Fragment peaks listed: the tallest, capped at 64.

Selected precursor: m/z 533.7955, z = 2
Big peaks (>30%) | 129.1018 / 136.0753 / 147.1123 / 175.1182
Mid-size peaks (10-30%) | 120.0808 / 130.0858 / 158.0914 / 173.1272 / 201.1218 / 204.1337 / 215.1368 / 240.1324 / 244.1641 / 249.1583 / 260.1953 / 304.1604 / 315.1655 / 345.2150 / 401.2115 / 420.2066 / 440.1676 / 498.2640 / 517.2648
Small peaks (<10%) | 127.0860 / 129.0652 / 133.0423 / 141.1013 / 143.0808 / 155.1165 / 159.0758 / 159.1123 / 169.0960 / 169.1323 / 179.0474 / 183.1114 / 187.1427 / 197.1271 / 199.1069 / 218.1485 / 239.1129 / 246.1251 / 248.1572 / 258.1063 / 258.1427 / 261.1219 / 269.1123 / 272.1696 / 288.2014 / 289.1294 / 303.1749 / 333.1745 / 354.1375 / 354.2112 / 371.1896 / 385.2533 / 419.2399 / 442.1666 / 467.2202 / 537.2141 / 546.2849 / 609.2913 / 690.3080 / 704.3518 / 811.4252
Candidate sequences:
1) AAITHDIPTK [0.90]
Molecular formula: C47H79N13O15
Theoretical neutral mass: 1065.5819 Da
Mass error: -5.1 ppm
Bond coverage: 6 of 9
From protein: Golgin-45 (Blzf1, Q8R2X8)
Protein positions: 89-98
Neutral mass: 1065.576 Da
Residues the ladder does not order: T4-D6
Identified fragments: y1-H2O (129.1018), y1-NH3 (130.0858), b2 (143.0808), y1 (147.1123), y2 (248.1572), y3 (345.2150), b8-H2O++ (401.2115), b6 (609.2913), y7 (811.4252)

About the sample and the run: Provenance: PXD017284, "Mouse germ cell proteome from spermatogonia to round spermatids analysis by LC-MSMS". Derived from Mus musculus. Proteomic profiling of mouse male germ cells isolated at nine sub-stages of spermatogenesis, from spermatogonia through meiosis to round spermatids. Each sample's peptides were split into five high-pH fractions and each fraction was analysed three times. Sample details: material: male germ cells; fraction: fraction 1. Digestion: trypsin. Instrument: Q Exactive HF (fragmentation by HCD).